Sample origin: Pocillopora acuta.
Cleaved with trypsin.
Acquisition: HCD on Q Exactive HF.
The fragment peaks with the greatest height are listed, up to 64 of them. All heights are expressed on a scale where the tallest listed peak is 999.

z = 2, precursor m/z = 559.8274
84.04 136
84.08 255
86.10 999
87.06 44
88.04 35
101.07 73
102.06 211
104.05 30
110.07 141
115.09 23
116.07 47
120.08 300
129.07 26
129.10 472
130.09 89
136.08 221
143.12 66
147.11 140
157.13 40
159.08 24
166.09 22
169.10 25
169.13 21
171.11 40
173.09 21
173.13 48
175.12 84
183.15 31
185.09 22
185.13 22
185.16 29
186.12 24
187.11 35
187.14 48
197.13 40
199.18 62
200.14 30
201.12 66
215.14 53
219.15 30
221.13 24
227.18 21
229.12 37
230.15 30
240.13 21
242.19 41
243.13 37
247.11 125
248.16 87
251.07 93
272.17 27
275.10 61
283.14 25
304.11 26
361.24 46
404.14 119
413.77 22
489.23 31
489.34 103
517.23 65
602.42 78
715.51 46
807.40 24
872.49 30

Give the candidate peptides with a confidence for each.
[Gln->pyro-Glu]-QYELIKITK (confidence 0.99)

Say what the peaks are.
- 147.11: y1
- 248.16: y2
- 361.24: y3
- 489.34: y4
- 602.42: y5
- 715.51: y6
- 275.10: b2
- 404.14: b3
- 517.23: b4
- 129.10: y1-H2O
- 130.09: y1-NH3
- 230.15: y2-H2O
- 413.77: y7-H2O 2+
- 84.04: a1
- 247.11: a2
- 489.23: a4
- 187.14: int(IT-CO)
- 197.13: int(IT-H2O)
- 199.18: int(LI-CO)
- 215.14: int(IT)
- 227.18: int(LI)
- 242.19: int(IK)
- 243.13: int(EL)
- 84.08: immonium K-NH3
- 86.10: immonium L/I
- 101.07: immonium Q
- 102.06: immonium E
- 136.08: immonium Y

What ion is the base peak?
m/z 86.10, ion immonium L/I, the immonium ion of leucine or isoleucine.

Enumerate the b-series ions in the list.
b2, b3 and b4.

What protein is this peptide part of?
Galectin (A0A5H2QI57, Pocillopora damicornis), residues 178 to 186; it is shared, with other genes numbering 1.